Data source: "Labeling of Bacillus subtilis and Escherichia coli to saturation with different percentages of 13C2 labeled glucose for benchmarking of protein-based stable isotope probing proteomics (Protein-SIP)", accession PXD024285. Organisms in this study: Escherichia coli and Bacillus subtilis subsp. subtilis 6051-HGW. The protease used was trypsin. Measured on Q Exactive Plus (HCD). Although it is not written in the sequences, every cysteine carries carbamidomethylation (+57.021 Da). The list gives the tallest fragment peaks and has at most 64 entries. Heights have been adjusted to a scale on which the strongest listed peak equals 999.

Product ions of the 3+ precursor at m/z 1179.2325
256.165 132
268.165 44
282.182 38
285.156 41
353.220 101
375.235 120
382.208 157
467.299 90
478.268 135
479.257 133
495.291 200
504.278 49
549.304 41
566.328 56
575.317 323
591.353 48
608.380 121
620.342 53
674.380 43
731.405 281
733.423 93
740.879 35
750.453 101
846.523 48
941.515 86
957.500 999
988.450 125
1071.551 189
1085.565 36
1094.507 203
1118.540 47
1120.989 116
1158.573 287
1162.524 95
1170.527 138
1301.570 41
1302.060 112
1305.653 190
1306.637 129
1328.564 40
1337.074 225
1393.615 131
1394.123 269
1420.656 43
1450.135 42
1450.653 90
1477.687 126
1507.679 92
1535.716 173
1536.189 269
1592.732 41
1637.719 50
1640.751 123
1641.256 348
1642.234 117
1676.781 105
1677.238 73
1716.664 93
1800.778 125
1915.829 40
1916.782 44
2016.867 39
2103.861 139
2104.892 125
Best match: ALAPLGNLIAFDVHSTDYCGDFSNPEGVAETVR
Probability: 99%
Modifications: only the fixed ones
Theoretical neutral mass: 3534.6725 Da
Precursor mass error: +0.9 ppm
Cleavages seen: 25 of 32
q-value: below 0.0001
Protein: dTDP-4-dehydrorhamnose reductase (rfbD, P37760)
Residues: 19-51
Organism: Escherichia coli
Observed mass: 3534.676 Da
Residues whose order the peaks leave open: A1-A3, G6-N7, F11-D12, P25-E26, T31-R33
Peak identities: {"256.17": "b3", "268.17": "internal-PLG", "282.18": "internal-LAP", "285.16": "internal-LGN", "353.22": "b4", "375.24": "y3", "382.21": "internal-PLGN", "479.26": "y9(2+)", "495.29": "internal-PLGNL", "504.28": "y4", "575.32": "y5", "608.38": "internal-PLGNLI", "620.34": "b7-NH3", "674.38": "y6", "731.41": "y7", "733.42": "b8-NH3", "750.45": "b8", "846.52": "b9-NH3", "957.50": "y9", "1071.55": "y10", "1120.99": "y20(2+)", "1158.57": "y11", "1170.53": "y21(2+)", "1301.57": "y23(2+)", "1305.65": "y12", "1328.56": "y24-NH3(2+)", "1337.07": "y24(2+)", "1393.62": "y25(2+)", "1394.12": "b26-H2O(2+)", "1420.66": "y13", "1450.14": "y26(2+)", "1477.69": "y14", "1507.68": "b29-H2O(2+)", "1535.72": "y28(2+)", "1637.72": "y15", "1640.75": "y30(2+)", "1641.26": "y30(2+) 13C", "1800.78": "y16", "1915.83": "y17", "2016.87": "y18", "2103.86": "y19"}